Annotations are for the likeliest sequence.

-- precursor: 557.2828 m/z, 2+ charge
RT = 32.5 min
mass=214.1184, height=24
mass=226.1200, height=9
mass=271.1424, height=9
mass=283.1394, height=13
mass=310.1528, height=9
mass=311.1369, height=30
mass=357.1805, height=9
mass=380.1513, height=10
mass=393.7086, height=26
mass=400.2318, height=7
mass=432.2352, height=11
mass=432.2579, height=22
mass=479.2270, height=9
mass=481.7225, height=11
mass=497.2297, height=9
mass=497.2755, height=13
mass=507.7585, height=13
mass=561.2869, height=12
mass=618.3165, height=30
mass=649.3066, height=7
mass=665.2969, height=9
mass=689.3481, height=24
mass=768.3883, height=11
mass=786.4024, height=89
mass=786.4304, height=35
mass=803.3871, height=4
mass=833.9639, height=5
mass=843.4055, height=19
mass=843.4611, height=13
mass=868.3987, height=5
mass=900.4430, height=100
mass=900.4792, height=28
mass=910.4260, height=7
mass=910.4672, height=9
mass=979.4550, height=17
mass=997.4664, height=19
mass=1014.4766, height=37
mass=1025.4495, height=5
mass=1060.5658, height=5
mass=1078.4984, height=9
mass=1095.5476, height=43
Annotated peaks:
561.29,y5
618.32,y6
689.35,y7
786.40,y8
393.71,y8 2+
843.41,y9
900.44,y10
1014.48,y11
214.12,b2
271.14,b3
768.39,y8-H2O
997.47,y11-NH3
310.15,b4-H2O
311.14,b4-NH3
479.23,b6-NH3
665.30,b8-NH3
226.12,int GPA
283.14,int GGPA
357.18,int GEGL
Possible identities:
* VNGGPAGEGLDK [very high, 99%]
PTMs: none
Calculated mass: 1112.5462 Da
Cleavages seen: 7 of 11
From protein: Chlorophyll a-b binding protein, chloroplastic (Lhcb3, Q9ZSJ4)
Location: 179-190
Protein's organism: Chlamydomonas reinhardtii
Order taken from the database: E8-K12

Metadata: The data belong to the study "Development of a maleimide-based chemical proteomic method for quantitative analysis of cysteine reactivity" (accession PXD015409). Organism(s): Chlamydomonas reinhardtii. Sample details: strain: CC-2895 6145c mt-; genotype: wild type; material: cells; medium: Tris-acetate-phosphate (TAP); time: mid-log phase; treatment: N-propargylmaleimide labelling. The protease used was trypsin. Data acquired on TripleTOF 5600.